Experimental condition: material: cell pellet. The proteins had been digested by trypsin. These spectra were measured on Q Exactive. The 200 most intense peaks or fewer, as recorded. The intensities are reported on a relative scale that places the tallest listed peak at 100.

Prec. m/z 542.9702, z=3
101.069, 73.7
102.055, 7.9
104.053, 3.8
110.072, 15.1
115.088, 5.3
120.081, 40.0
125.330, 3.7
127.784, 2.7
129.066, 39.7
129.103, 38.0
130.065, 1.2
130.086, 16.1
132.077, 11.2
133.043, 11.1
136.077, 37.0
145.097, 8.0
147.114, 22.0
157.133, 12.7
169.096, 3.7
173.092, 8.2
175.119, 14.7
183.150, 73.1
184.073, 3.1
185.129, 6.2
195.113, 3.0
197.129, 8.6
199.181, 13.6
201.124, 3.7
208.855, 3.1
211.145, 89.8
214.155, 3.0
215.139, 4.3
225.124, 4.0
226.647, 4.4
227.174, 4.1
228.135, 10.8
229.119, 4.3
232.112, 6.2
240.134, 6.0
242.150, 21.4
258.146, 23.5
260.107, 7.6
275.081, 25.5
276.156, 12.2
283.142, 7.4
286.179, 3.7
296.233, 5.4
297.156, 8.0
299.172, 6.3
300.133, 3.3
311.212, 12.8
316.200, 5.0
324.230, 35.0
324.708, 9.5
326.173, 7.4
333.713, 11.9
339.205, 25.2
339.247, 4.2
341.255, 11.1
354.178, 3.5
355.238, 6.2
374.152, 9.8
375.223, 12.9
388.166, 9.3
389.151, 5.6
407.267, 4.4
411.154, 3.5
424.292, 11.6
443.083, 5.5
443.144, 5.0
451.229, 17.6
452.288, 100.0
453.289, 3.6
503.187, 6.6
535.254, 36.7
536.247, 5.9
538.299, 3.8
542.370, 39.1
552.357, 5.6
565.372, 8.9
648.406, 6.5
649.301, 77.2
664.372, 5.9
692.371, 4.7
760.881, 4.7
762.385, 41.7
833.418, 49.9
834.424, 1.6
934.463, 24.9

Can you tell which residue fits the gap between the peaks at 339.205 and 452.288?
With a residue mass of 113.084, leucine or isoleucine (L/I) matches the gap of 113.083.

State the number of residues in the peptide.
The peptide has 15 residues.

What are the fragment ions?
m/z 452.288: b5
m/z 211.145: PL internal
m/z 649.301: y5
m/z 101.069: a2
m/z 183.150: PL-CO internal
m/z 833.418: y7
m/z 762.385: y6
m/z 129.066: b2
m/z 129.103: y1-H2O
m/z 535.254: y4
m/z 324.230: PLI internal
m/z 275.081: NC[Carbamidomethyl] internal
m/z 339.205: b4
m/z 934.463: y8
m/z 258.146: y2-H2O
m/z 147.114: y1
m/z 242.150: IQ internal
m/z 130.086: y1-NH3
m/z 199.181: LI-CO internal
m/z 375.223: y3
m/z 157.133: AL-CO internal
m/z 276.156: y2
m/z 424.292: a5
m/z 133.043: Imm-C(cam)
m/z 228.135: LN internal
m/z 374.152: NC[Carbamidomethyl]V internal
m/z 388.166: LNC[Carbamidomethyl] internal
m/z 565.372: PLIQI internal
m/z 197.129: IT-H2O internal
m/z 173.092: TA internal
m/z 145.097: TA-CO internal
m/z 102.055: Imm-E
m/z 260.107: C[Carbamidomethyl]V internal
m/z 299.172: ALN internal
m/z 232.112: C[Carbamidomethyl]V-CO internal
m/z 185.129: AL internal
m/z 389.151: C[Carbamidomethyl]VE internal
m/z 229.119: VE internal
m/z 215.139: IT internal
m/z 227.174: LI internal
m/z 169.096: AP internal
m/z 201.124: VE-CO internal
m/z 286.179: ITA internal
m/z 453.289: b5 isotope
m/z 214.155: IQ-CO internal
m/z 834.424: y7 isotope

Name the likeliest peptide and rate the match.
GAPLIQITALNC[Carbamidomethyl]VEK, very high

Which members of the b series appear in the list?
b2, b4 and b5.

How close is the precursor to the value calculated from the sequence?
Expected m/z 542.9676; deviation +4.7 ppm.

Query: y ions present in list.
y1, y2, y3, y4, y5, y6, y7 and y8.

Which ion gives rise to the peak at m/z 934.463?
m/z 934.463 is labelled y8, which refers to the last 8 residues (TALNCVEK), charge 1+.